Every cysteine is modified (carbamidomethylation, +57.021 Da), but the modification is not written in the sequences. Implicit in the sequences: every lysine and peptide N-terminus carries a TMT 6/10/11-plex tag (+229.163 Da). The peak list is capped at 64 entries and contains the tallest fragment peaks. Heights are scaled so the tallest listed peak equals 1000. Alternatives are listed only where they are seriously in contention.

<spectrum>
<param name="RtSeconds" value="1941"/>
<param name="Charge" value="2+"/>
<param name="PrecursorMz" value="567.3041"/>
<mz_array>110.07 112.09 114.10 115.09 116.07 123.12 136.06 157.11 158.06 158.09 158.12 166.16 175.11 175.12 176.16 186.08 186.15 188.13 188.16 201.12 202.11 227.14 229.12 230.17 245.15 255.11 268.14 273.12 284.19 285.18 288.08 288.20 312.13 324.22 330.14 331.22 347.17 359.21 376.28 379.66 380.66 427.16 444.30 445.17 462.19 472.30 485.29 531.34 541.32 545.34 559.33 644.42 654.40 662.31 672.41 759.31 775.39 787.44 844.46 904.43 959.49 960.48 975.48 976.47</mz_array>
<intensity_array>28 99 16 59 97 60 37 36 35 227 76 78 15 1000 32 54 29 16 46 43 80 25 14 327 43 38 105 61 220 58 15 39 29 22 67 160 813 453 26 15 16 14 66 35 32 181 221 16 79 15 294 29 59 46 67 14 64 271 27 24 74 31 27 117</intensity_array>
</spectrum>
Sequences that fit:
1) EISIDGDR | near certain, 99%
Modified residues: only the fixed ones
Monoisotopic mass: 1132.5927 Da
Mass error: +0.8 ppm
Intensity explained: 71%
Bond coverage: 7 of 7
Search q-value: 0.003
Protein: Titin (Ttn, A2ASS6)
Species: Mus musculus
Assigned peaks:
112.09 imm R-NH3
157.11 y1-H2O
158.09 y1-NH3
175.12 y1
201.12 int IS
229.12 int ID
230.17 whole tag
273.12 y2-NH3
288.08 int DGD
330.14 y3-NH3
331.22 a1
347.17 y3
359.21 b1
444.30 a2
445.17 y4-NH3
462.19 y4
472.30 b2
531.34 a3
541.32 b3-H2O
559.33 b3
644.42 a4
654.40 b4-H2O
662.31 y6
672.41 b4
775.39 y7
787.44 b5
844.46 b6
959.49 b7

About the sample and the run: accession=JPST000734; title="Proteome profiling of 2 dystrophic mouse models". The sample material stems from Mus musculus. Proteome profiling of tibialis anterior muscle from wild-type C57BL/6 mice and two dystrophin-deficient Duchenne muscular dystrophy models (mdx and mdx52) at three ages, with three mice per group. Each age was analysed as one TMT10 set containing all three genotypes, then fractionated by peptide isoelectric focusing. Sample details: strain: C57BL/6 background; material: tibialis anterior muscle; health: mixed: healthy and Duchenne muscular dystrophy models; multiplexed genotypes: wild type, mdx, mdx52 (3 mice each); fraction: IEF fraction 14. The peptides come from proteins digested with trypsin. Mass spectrometer: Q Exactive. Fragmentation method: HCD.